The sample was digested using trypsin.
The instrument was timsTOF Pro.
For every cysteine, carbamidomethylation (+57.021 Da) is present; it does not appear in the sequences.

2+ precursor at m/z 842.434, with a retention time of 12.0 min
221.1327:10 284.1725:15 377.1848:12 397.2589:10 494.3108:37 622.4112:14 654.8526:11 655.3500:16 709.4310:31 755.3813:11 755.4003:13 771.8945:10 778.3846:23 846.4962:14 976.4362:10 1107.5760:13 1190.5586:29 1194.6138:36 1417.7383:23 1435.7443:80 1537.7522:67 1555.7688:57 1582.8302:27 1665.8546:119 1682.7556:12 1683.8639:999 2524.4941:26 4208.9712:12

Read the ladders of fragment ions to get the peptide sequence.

Neutral precursor mass: 1682.853 Da, from m/z 842.434 at charge 2+.

y series read C-terminus first; origin at water plus a proton (19.018):
y2 284.1725: +265.1547 = possibly H + K
y3 397.2589: +113.0864 = L/I
y4 494.3108: +97.0519 = P
y5 622.4112: +128.1004 = K
y6 709.4310: +87.0198 = S
y7 846.4962: +137.0652 = H
y9 1107.5760: +261.0798 = possibly C(+57.02) + T, or M(+15.99) + N
y10 1194.6138: +87.0378 = S
y 1435.7443: +241.1305 = possibly L/I + Q
y 1582.8302: +147.0859 = F
Last y ion to MH+: 101.03 = T

b series read N-terminus first; origin at a proton (1.007):
b 377.1848: +376.1775 = an unassigned stretch
b 1190.5586: +813.3738 = an unassigned stretch
b 1537.7522: +347.1936 = an unassigned stretch
End of the b ladder to MH+ - H2O: 128.10 = K

b 377.1848 plus y 1435.7443 differs from the neutral mass plus two protons by 128.06 = possibly Q, or A + G
b 377.1848 plus y 1194.6138 differs from the neutral mass plus two protons by 113.07 = L/I
b 1537.7522 plus y 284.1725 differs from the neutral mass plus two protons by 137.06 = H

What the steps support is TF(128.06 Da)LS(261.0798 Da)HSKPLHK; they leave the rest open. I and L are not distinguished.

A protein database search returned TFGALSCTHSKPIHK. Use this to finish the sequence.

128.06 Da is GA, whose residues add up to 128.059.
261.0798 Da is C[Carbamidomethyl]T, whose residues add up to 261.078.
Its calculated mass is 1682.856 Da, and the precursor gives 1682.853.

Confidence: confident, 99%
Ion assignments: y2 284.1725, y3 397.2589, y4 494.3108, y5 622.4112, y6 709.4310, y7 846.4962, y9 1107.5760, y10 1194.6138, y13 1435.7443, y14 1582.8302, b4 377.1848, b11 1190.5586, b14 1537.7522, y13-18 1417.7383, a2 221.1327, parent 1683.8639